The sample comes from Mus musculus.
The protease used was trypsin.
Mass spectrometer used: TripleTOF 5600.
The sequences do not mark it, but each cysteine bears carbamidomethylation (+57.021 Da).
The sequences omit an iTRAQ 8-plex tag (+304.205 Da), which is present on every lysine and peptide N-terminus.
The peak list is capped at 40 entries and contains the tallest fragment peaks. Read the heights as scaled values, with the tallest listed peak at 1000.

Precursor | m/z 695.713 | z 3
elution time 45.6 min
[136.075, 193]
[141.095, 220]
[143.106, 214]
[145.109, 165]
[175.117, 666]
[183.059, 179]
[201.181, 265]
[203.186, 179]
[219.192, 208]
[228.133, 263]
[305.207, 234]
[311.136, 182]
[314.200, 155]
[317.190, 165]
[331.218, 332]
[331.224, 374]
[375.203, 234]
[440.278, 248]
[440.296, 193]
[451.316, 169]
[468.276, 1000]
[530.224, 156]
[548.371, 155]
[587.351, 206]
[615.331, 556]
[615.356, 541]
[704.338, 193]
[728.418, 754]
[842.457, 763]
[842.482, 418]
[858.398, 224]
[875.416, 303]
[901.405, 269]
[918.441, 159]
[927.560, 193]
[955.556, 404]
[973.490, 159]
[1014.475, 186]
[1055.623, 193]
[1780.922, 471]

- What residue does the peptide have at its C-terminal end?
  R = arginine.

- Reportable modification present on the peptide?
  No, none to report.

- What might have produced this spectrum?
  YFLNLVLVDEEDRR, very high, 99%

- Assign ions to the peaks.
  136.075 immonium Y; 175.117 y1+; 228.133 int LN; 314.200 y2-NH3+; 331.218 y2+; 375.203 int FLN; 440.278 a1+; 468.276 b1+; 530.224 int EEDR; 587.351 a2+; 615.356 b2+; 704.338 y5+; 728.418 b3+; 842.482 b4+; 901.405 y7-NH3+; 918.441 y7+; 927.560 a5+; 955.556 b5+; 1014.475 y8-NH3+